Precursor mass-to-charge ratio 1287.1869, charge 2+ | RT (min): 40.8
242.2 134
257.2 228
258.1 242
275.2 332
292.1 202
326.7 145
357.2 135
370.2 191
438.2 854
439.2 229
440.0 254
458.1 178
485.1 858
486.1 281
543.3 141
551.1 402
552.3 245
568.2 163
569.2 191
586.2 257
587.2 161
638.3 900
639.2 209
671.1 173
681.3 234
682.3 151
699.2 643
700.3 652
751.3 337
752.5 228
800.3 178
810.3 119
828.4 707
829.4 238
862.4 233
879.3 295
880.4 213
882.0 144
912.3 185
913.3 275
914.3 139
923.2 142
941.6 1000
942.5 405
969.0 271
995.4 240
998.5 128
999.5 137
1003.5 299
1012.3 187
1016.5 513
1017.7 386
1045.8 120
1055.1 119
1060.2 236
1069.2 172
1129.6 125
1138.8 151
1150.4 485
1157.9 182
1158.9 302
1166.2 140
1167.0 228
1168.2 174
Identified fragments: 275.2 (y2), 438.2 (y3), 551.1 (y4), 638.3 (y5), 751.3 (y6), 879.3 (y7), 1016.5 (y8), 1129.6 (y9), 242.2 (b2), 370.2 (b4), 485.1 (b5), 586.2 (b6), 699.2 (b7), 828.4 (b8), 941.6 (b9), 998.5 (b10), 258.1 (y2-17), 862.4 (y7-17), 999.5 (y8-17), 568.2 (b6-18), 569.2 (b6-17), 681.3 (b7-18), 810.3 (b8-18), 800.3 (a8), 439.2 (y3 13C), 486.1 (b5 13C), 639.2 (y5 13C), 829.4 (b8 13C), 880.4 (y7 13C), 942.5 (b9 13C), 1017.7 (y8 13C)
Likeliest peptide: KLGADTIEIGTGNSSIHQLSLYQK (confidence 99%)
Mods: none
Chemical formula: C112H185N31O38
Matched intensity: 61%
Cleavages seen: 16 of 23
From protein: Uncharacterized N-acetyltransferase YvbK (yvbK, O32248)
Protein positions: 94-117
Protein's organism: Bacillus subtilis
Neutral mass: 2572.359 Da

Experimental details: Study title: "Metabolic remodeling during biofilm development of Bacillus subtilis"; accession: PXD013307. The origin of the sample is Bacillus subtilis subsp. subtilis NCIB 3610 = ATCC 6051 = DSM 10. Sample conditions: strain: NCIB 3610; material: pellicle biofilm cells; time: 28 h. Enzyme used for proteolysis: trypsin. The fragments were produced by HCD. MS2 resolution: low (0.5 m/z tolerance).